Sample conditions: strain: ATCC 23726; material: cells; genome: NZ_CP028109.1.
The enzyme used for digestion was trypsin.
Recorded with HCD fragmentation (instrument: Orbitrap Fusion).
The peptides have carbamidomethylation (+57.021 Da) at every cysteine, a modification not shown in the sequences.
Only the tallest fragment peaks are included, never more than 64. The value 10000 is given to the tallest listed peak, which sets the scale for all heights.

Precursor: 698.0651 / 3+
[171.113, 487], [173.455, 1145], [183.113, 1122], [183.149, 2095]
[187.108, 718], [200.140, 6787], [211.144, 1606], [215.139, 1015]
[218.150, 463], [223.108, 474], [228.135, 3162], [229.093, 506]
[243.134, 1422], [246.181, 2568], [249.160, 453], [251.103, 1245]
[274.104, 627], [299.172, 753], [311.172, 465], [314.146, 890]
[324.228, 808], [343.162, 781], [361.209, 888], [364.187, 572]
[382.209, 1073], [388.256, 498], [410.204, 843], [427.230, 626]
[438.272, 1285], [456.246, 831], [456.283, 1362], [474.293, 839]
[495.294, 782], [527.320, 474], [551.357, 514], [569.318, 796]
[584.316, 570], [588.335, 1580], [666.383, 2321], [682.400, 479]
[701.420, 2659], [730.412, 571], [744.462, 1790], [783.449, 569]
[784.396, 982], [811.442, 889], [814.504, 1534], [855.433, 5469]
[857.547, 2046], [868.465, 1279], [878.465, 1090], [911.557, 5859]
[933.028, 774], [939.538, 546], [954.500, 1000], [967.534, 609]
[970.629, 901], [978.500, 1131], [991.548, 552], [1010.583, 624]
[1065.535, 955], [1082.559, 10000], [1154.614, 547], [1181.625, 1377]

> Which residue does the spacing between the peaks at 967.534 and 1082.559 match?
The gap amounts to 115.025; the matching residue is aspartate (D) at residue mass 115.027.

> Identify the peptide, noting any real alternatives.
1. NIANRIEGVDVPLLNLDVK: 0.99

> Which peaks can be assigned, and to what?
246.181 = y2, 361.209 = y3, 474.293 = y4, 588.335 = y5, 701.420 = y6, 814.504 = y7, 911.557 = y8, 456.283 = y8²⁺, 933.028 = y17²⁺, 228.135 = b2, 299.172 = b3, 569.318 = b5, 682.400 = b6, 811.442 = b7, 868.465 = b8, 967.534 = b9, 1082.559 = b10, 1181.625 = b11, 1065.535 = b10-NH3, 200.140 = a2, 783.449 = a7, 939.538 = a9, 183.149 = internal PL-CO, 211.144 = internal PL, 215.139 = internal IE-CO, 243.134 = internal IE, 324.228 = internal PLL, 343.162 = internal NLD, 438.272 = internal PLLN, 456.246 = internal LNLD, 551.357 = internal PLLNL, 666.383 = internal PLLNLD
Likely interfering peptide: LGANAILGVSLAVAK/2 at m/z 698.93, with 171.113 = b2, 218.150 = y2, 388.256 = y4, 427.230 = b5, 744.462 = y8, 857.547 = y9, 970.629 = y10